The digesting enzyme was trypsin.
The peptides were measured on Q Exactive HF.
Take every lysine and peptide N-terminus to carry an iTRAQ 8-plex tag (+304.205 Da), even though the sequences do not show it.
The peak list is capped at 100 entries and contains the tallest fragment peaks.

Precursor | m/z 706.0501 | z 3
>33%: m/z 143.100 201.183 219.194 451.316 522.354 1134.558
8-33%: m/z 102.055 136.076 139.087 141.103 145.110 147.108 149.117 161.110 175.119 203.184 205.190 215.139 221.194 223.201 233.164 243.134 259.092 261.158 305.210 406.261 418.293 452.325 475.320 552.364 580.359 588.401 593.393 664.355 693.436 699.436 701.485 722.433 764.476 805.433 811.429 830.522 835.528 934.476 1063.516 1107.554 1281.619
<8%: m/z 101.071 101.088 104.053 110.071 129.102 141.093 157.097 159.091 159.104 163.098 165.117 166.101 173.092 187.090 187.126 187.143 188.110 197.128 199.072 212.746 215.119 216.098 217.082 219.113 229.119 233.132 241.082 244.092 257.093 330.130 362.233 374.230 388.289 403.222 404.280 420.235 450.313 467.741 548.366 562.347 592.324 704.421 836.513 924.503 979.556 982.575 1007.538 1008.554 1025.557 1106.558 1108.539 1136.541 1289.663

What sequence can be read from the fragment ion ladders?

Precursor at m/z 706.0501 and 3+, hence neutral mass 2115.128 Da.

y ladder, starting at 19.018 for water plus a proton, read from the C-terminus:
y1 451.316: +432.298 = K(+304.21)
y2 522.354: +71.038 = A
y3 593.393: +71.039 = A
y4 722.433: +129.040 = E
y5 835.528: +113.095 = L/I
From the last y ion up to MH+: 1280.61 = an open gap

Start at 1.007 (a proton) and follow the b series from the N-terminus:
b1 406.261: +405.254 = T with the terminal +304.21
b 592.324: +186.063 = a gap consistent with W, or A + D, or E + G
b 805.433: +213.109 = a gap consistent with G + R, or N + V
b 934.476: +129.043 = E
b 1063.516: +129.040 = E
b 1134.558: +71.042 = A
b 1281.619: +147.061 = F

Together the steps give T(186.063 Da)(213.109 Da)EEAFLEAAK, with each open stretch written as its mass. L = Leu or Ile.

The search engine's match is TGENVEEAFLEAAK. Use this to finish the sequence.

186.063: GE, 186.064 by calculation
213.109: NV, 213.111 by calculation
Whole peptide: calculated 2115.131 Da, measured 2115.128.

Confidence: 99%
Interpreted peaks:
* 102.055 = imm. E
* 305.210 = intact tag
* 330.130 = internal-EEA
* 406.261 = b1
* 451.316 = y1
* 522.354 = y2
* 592.324 = b3
* 593.393 = y3
* 704.421 = y4-H2O
* 722.433 = y4
* 805.433 = b5
* 835.528 = y5
* 934.476 = b6
* 982.575 = y6
* 1063.516 = b7
* 1106.558 = a8
* 1134.558 = b8
* 1281.619 = b9